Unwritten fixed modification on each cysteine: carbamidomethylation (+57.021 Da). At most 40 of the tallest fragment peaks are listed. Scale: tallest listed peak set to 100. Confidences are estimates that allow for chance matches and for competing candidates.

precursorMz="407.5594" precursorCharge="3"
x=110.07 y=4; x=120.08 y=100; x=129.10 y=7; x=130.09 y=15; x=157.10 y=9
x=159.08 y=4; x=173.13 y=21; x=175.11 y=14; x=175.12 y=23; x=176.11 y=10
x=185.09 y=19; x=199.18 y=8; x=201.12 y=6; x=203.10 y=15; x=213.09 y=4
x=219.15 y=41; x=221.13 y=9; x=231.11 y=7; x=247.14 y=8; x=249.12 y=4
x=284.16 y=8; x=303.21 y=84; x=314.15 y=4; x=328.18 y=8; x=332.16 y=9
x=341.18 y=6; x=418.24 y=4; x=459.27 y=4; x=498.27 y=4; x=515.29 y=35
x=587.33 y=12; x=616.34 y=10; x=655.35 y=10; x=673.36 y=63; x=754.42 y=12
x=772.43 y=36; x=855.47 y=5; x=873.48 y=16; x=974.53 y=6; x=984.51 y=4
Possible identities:
* VFTTVGTPDKR, probability 0.99
Modifications: none; Formula: C54H89N15O17; Explained intensity: 88%; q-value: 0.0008
Fragment matches: imm. F (120.08), y2 (303.21), y6 (673.36), a2 (219.15), y7 (772.43), y4 (515.29), y1 (175.12), int TV-28 (173.13), int PD-28 (185.09), y8 (873.48), int TT (203.10), int TT-28 (175.11), y7-18 (754.42), y6-18 (655.35), y5 (616.34), int VG (157.10), int FT-28 (221.13), y6-18^2+ (328.18), b2 (247.14), int FT-18 (231.11), int VG-28 (129.10), y9 (974.53), int TV (201.12), int PDK (341.18), y8-18 (855.47), int FT (249.12), y4-17 (498.27), int GT (159.08), y3 (418.24), int PD (213.09)

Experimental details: Organisms in this study: Spodoptera frugiperda and Trichoplusia ni. Experimental condition: strain: Sf21; material: cells; extract: tryptic peptides, high pH reversed-phase prefractionated; method: MaxQuant Andromeda peak list, HCD FTMS. Protease for the digest: trypsin. Fragments with a clear isotope pattern were recalculated as singly charged ions.